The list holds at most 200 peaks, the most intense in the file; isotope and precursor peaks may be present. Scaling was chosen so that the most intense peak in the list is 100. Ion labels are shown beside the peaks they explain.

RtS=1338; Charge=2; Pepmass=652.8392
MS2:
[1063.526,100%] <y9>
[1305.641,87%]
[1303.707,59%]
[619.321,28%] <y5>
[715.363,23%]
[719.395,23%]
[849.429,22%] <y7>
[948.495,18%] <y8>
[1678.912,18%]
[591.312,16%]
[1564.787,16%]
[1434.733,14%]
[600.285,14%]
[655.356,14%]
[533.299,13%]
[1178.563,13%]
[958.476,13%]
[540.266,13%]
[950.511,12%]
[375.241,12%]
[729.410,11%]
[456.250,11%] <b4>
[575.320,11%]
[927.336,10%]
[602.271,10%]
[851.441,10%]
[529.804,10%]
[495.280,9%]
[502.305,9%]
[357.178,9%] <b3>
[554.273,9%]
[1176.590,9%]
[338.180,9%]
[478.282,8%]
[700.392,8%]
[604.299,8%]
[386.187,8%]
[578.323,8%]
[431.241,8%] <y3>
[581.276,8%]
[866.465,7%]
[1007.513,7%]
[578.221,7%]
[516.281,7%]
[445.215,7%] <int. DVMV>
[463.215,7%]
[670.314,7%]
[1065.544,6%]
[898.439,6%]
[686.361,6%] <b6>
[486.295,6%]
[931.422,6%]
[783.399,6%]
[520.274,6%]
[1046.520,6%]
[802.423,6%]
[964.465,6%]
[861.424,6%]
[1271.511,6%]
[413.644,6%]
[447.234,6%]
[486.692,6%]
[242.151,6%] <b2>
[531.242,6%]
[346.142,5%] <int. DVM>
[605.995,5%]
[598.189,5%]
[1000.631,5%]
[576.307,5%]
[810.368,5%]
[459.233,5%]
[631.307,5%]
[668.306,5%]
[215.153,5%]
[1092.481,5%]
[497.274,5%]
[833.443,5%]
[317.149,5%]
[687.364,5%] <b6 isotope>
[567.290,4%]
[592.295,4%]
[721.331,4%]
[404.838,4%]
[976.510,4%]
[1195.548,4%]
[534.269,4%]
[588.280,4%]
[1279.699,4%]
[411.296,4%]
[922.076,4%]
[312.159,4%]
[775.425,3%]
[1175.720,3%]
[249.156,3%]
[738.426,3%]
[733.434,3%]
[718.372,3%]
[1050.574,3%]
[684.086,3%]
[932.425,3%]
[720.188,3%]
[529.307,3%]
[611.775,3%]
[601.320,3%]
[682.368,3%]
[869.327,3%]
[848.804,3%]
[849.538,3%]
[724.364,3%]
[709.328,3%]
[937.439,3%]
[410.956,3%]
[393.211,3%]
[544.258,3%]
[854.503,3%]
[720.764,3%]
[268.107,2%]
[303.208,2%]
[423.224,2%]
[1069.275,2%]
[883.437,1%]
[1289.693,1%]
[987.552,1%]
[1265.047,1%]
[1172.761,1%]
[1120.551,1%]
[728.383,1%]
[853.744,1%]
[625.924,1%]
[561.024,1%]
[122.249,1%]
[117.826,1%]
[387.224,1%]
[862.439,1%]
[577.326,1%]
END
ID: (cam)-ALDVMVSTFHK - possible

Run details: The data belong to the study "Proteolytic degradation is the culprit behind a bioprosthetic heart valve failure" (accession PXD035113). The sample was sourced from Homo sapiens. Digest: trypsin. Run on maXis.